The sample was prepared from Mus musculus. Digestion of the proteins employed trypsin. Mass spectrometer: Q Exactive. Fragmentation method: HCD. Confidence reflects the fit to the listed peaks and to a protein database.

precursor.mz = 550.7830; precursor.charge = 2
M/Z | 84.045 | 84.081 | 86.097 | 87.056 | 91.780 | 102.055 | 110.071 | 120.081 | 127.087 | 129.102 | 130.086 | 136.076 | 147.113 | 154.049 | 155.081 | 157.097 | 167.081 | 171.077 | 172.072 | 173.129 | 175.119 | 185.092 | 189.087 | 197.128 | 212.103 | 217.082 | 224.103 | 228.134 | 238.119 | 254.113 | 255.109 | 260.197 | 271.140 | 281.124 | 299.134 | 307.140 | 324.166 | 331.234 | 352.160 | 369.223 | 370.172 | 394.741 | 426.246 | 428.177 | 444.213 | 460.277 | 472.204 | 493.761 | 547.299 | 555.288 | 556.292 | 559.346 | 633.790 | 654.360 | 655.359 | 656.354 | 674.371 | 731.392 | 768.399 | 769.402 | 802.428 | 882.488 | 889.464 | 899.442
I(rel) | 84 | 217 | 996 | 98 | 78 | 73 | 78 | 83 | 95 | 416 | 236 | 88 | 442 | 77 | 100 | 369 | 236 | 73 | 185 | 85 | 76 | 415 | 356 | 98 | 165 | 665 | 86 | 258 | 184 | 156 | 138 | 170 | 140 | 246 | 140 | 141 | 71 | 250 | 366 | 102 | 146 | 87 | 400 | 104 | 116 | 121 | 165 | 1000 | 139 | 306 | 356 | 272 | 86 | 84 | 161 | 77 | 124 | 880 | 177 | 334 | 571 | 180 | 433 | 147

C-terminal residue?
Residue: lysine (K).

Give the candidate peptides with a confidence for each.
{"GGPSAGDVEAIK": "near certain"}

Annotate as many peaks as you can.
y(1): 147.113
y(2): 260.197
y(3): 331.234
y(4): 460.277
y(5): 559.346
y(6): 674.371
y(7): 731.392
y(8): 802.428
y(9): 889.464
y(10)++: 493.761
b(3): 212.103
b(4): 299.134
b(5): 370.172
y(1)-H2O: 129.102
y(1)-NH3: 130.086
y(6)-H2O: 656.354
b(4)-H2O: 281.124
b(5)-H2O: 352.160
a(2): 87.056
a(4): 271.140
internal-GP-CO: 127.087
internal-GP: 155.081
internal-PS-CO: 157.097
internal-PS-H2O: 167.081
internal-PS: 185.092
internal-PSAGD: 428.177
immonium E-H2O: 84.045
immonium K-NH3: 84.081
immonium L/I: 86.097
immonium E: 102.055
Likely co-fragmented peptide: SEINVEGPPR (2+), giving y(1) 175.119, b(2) 217.082, y(3) 369.223, y(4) 426.246, y(5) 555.288, y(6) 654.360, y(7) 768.399